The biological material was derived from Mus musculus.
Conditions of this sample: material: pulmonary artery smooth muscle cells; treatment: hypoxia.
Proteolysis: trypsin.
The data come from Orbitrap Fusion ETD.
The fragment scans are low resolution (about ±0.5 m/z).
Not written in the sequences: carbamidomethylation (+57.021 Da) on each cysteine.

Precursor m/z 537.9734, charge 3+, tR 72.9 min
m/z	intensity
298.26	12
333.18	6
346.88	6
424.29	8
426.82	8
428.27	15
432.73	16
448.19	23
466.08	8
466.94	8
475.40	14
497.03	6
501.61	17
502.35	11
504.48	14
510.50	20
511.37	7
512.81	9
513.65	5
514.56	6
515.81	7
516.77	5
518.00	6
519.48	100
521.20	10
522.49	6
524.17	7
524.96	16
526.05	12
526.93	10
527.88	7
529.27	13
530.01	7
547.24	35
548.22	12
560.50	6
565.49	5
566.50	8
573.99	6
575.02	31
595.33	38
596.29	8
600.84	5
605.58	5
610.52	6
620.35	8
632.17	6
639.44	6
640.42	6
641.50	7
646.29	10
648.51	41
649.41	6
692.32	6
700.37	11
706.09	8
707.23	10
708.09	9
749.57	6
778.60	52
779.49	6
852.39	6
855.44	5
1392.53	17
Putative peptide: TPDLKALLNVVDSAR
Confidence: 99%
Elemental formula: C70H122N20O23
Theoretical neutral mass: 1610.8992 Da
Precursor mass error: -0.5 ppm
Matched intensity: 19%
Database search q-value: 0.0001
Taxon: Mus musculus
Measured neutral mass: 1610.898 Da
Residues whose order the peaks leave open: D3-L8, S13-R15
Peak labels: 333.18 y3, 426.82 b8^2, 448.19 y4, 504.48 y14^3, 529.27 y10^2 or y5-H2O, 547.24 y5, 548.22 y5 iso1, 573.99 b11-H2O^2, 640.42 b12^2, 646.29 y6, 707.23 y13^2, 852.39 b8, 855.44 y8-H2O